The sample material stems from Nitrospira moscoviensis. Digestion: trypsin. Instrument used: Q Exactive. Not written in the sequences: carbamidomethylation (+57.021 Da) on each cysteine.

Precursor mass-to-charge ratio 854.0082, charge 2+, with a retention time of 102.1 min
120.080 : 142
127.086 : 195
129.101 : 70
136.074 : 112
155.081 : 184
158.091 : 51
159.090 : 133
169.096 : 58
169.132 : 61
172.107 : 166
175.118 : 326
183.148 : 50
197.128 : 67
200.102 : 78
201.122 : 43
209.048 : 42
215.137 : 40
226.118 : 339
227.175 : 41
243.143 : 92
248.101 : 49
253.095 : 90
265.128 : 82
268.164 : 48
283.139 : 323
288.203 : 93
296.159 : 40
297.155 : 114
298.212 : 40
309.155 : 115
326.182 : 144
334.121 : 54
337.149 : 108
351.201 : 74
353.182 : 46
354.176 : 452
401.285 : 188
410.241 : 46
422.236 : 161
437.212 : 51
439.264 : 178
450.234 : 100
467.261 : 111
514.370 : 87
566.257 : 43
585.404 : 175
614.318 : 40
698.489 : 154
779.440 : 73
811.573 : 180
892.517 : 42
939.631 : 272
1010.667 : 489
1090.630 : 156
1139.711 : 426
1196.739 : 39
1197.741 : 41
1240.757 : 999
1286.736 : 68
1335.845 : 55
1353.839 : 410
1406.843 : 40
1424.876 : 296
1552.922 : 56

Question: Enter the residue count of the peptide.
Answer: The peptide is 16 residues long.

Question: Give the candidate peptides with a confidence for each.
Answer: GPQALTEAQLLAILLR (99%)

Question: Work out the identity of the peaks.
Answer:
| m/z | ion |
|---|---|
| 1240.757 | y11 |
| 1010.667 | y9 |
| 354.176 | b4 |
| 1139.711 | y10 |
| 1353.839 | y12 |
| 226.118 | internal PQ |
| 175.118 | y1 |
| 283.139 | b3 |
| 1424.876 | y13 |
| 939.631 | y8 |
| 127.086 | a2 |
| 401.285 | y3 |
| 155.081 | b2 |
| 811.573 | y7 |
| 439.264 | a5 |
| 585.404 | y5 |
| 172.107 | internal QA-CO |
| 698.489 | y6 |
| 326.182 | a4 |
| 297.155 | internal PQA |
| 467.261 | b5 |
| 337.149 | b4-NH3 |
| 450.234 | b5-NH3 |
| 288.203 | y2 |
| 514.370 | y4 |
| 265.128 | b3-H2O |
| 200.102 | internal QA |
| 197.128 | internal LT-H2O |
| 1552.922 | y14 |
| 158.091 | y1-NH3 |
| 410.241 | internal PQAL |
| 227.175 | internal LL |
| 298.212 | internal LLA |
| 215.137 | internal LT |

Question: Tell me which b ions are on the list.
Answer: b2, b3, b4 and b5.

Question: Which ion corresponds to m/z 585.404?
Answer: mz=585.404; ion=y5; description=the last 5 residues (AILLR), charge 1+